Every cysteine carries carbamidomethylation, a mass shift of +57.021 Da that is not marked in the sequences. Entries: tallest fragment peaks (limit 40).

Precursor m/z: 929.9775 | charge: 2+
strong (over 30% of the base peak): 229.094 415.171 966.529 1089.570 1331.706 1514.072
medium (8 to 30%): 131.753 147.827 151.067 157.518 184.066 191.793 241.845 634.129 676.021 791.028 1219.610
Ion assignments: 1089.570: y10 | 1331.706: y12 | 229.094: b2 | 415.171: b3
Likeliest peptide: NNWIIEPAGPGYWTIK
Chance of being right: 0.90
Mods: none
Intensity explained: 47%
Bond coverage: 4 of 15
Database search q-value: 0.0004
Protein match: Chromosome undetermined scaffold_20, whole genome shotgun sequence (KdB2, Q3SD85)
Organism: Paramecium tetraurelia
Observed mass: 1857.940 Da

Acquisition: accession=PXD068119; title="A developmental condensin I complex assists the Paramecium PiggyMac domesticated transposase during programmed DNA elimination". The sample was prepared from Paramecium tetraurelia. Proteins were digested with trypsin. For these measurements the instrument was timsTOF Pro 2.